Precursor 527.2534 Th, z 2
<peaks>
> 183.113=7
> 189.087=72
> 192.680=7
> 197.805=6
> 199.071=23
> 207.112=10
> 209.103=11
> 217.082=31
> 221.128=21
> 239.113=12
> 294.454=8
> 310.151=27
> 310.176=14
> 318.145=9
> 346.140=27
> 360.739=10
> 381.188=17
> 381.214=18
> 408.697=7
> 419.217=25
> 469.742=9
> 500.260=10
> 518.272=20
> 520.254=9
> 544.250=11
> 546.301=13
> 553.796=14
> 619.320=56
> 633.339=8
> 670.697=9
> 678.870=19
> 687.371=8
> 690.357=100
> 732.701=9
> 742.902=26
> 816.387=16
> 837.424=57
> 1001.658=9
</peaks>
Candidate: DTFATHAYK
ID confidence: 99%
Mods: none | Chemical formula: C48H68N12O15 | Calculated monoisotopic mass: 1052.4927 Da | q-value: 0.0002 | From protein: Acetolactate synthase (ilvB, Q8KER5) | Protein positions: 294-302 | Cleavage: one end was not made by the enzyme | Order taken from the database: Y8-K9
Assigned peaks: 189.087 is a2, 199.071 is b2-H2O, 209.103 is int(HA), 217.082 is b2, 239.113 is int(TH), 310.151 is int(ATH), 310.176 is y2, 346.140 is b3-H2O, 381.188 is int(ATHA), 381.214 is y3, 419.217 is y7(2+), 469.742 is y8(2+), 500.260 is y4-H2O, 518.272 is y4, 619.320 is y5, 690.357 is y6, 837.424 is y7

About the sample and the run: Biological source: Chlorobaculum tepidum TLS. Recorded for this sample: material: whole cell lysate; time: 40 hours post incubation. Cleavage enzyme: trypsin. Fragmentation used: HCD.